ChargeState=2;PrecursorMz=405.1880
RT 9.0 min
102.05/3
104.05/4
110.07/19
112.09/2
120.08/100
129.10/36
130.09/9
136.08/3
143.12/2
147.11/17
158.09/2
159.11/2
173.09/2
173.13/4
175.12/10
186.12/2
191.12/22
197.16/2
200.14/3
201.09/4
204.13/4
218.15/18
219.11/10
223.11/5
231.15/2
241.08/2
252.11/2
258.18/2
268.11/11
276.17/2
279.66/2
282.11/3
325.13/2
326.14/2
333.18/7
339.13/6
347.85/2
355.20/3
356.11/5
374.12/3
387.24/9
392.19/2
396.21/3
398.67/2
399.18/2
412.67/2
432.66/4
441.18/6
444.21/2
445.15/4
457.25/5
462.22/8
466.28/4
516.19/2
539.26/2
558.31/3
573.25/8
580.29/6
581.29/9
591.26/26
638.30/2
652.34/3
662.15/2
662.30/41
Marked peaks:
102.05 → imm E
120.08 → imm F
129.10 → y1-H2O
130.09 → y1-NH3
147.11 → y1
173.09 → internal AE-CO
191.12 → a2
200.14 → y2-H2O
201.09 → internal AE
218.15 → y2
219.11 → b2
333.18 → y3
356.11 → internal EED-H2O
374.12 → internal EED
444.21 → y4-H2O
462.22 → y4
573.25 → y5-H2O
591.26 → y5
662.30 → y6
Putative peptide: FAEEDAK
Confidence in the match: almost certain, 99%
Modifications: none
Monoisotopic mass: 808.3603 Da
Share of listed intensity explained: 66%
Bond coverage: 6 of 6
Protein match: Redoxin domain protein (Amuc_0260, B2UMF4)
Residues: 552-558
Order taken from the database: none

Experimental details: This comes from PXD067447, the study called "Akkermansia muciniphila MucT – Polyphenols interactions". Sample source (organism): Akkermansia muciniphila ATCC BAA-835. Experimental condition: strain: MucT (ATCC BAA-835); material: cells; medium: basal medium; treatment: vehicle control; time: 21 h. Digestion enzyme: trypsin. Spectra from Orbitrap Exploris 480, fragmentation method HCD.